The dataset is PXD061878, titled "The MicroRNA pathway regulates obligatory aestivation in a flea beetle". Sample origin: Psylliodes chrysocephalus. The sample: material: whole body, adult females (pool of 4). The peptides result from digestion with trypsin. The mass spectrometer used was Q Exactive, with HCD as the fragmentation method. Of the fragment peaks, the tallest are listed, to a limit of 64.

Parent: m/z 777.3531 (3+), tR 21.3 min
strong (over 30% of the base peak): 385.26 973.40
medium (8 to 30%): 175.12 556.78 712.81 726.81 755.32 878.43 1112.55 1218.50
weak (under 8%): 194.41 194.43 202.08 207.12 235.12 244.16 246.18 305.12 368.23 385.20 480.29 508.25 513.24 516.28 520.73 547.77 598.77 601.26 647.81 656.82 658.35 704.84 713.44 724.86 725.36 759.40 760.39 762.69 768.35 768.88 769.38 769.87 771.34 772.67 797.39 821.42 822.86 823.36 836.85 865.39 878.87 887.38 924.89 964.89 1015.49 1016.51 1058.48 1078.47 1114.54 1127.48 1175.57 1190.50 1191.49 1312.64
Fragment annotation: y1 175.12; b2 202.08; internal-PH-CO 207.12; internal-PH 235.12; y3-NH3 368.23; y3 385.26; y9(2+) 508.25; b9-H2O(2+) 520.73; y10-H2O(2+) 547.77; y10(2+) 556.78; b5 601.26; y6 658.35; b12(2+) 726.81; b13(2+) 755.32; p-H2O(3+) 771.34; b7 797.39; y7 821.42; b14(2+) 836.85; y15(2+) 865.39; y8 878.43; b15-NH3(2+) 878.87; b15(2+) 887.38; b17-NH3(2+) 964.89; b17(2+) 973.40; y9 1015.49; b9 1058.48; b19(2+) 1078.47; y10 1112.55; a10 1190.50; a10 M+1 1191.49; b10 1218.50
Top hit: SNNERPVC[+57.0215]TC[+57.0215]PHGYTGDPLR (confident)
Monoisotopic mass: 2329.0328 Da | Bond coverage: 12 of 19 | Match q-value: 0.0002 | Measured neutral mass: 2329.037 Da | Residues whose order the peaks leave open: S1-N2, N3-R5, P6-V7, C8-T9, G16-D17, P18-L19